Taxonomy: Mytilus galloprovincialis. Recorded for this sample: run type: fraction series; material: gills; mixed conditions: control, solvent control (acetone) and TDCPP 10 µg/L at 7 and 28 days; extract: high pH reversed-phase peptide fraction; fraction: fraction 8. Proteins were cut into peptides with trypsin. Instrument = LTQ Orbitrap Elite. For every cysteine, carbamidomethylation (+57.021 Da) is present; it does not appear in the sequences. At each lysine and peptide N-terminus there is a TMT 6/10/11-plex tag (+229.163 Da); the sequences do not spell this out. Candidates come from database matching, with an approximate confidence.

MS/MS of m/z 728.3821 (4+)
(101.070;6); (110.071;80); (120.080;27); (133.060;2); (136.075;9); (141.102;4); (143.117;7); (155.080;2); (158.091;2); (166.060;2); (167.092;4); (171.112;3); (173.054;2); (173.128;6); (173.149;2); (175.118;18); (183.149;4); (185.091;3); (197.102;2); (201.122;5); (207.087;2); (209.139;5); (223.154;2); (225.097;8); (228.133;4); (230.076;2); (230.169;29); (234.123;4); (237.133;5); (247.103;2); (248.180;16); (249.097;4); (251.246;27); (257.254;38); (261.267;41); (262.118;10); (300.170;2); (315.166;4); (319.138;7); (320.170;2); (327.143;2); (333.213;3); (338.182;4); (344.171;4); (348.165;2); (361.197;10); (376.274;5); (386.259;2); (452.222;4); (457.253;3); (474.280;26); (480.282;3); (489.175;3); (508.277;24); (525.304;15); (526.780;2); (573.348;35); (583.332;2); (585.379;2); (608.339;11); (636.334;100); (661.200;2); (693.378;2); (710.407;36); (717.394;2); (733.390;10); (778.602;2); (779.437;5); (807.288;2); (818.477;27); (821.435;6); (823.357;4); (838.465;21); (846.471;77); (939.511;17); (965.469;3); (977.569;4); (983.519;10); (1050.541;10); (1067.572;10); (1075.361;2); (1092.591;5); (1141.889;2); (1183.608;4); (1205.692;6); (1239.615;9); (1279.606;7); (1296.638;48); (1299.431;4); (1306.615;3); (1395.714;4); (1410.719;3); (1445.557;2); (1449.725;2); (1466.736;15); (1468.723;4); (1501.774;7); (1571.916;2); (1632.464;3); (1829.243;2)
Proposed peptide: MFQPLHSLNFGIGGDQTQHVLWR (confident, 99%)
Mods: only the fixed ones
Monoisotopic mass: 2909.4962 Da
Precursor error: +1.1 ppm
Cleavages seen: 16 of 22
Protein: Platelet-activating factor acetylhydrolase IB subunit beta/gamma (MGAL_10B041475, A0A8B6F6J2)
Location: 57-79
Species: Mytilus galloprovincialis
Marked peaks: imm Q at 101.070; imm H at 110.071; imm F at 120.080; int. GI-CO at 143.117; y1-NH3 at 158.091; int. GI at 171.112; int. GD at 173.054; int. SL-CO at 173.128; y1 at 175.118; int. HS-CO at 197.102; int. SL at 201.122; int. HS-H2O at 207.087; int. HV-CO at 209.139; int. HS at 225.097; int. LN at 228.133; int. GGD at 230.076; whole tag at 230.169; int. NF-CO at 234.123; int. HV at 237.133; int. NF at 262.118; int. LW at 300.170; int. SLN at 315.166; int. NFG at 319.138; int. LHS-H2O at 320.170; a1 at 333.213; int. LHS at 338.182; y2-NH3 at 344.171; y2 at 361.197; int. HSLN at 452.222; y3-NH3 at 457.253; y3 at 474.280; a2 at 480.282; b2 at 508.277; b7-H2O++ at 526.780; y4 at 573.348; a3 at 608.339; b3 at 636.334; y5-NH3 at 693.378; y5 at 710.407; b4 at 733.390; a5 at 818.477; y6-NH3 at 821.435; y6 at 838.465; b5 at 846.471; y7 at 939.511; y8-NH3 at 1050.541; y8 at 1067.572; y10 at 1239.615; y11-NH3 at 1279.606; y11 at 1296.638; y13-NH3 at 1449.725; y13 at 1466.736; b11 at 1501.774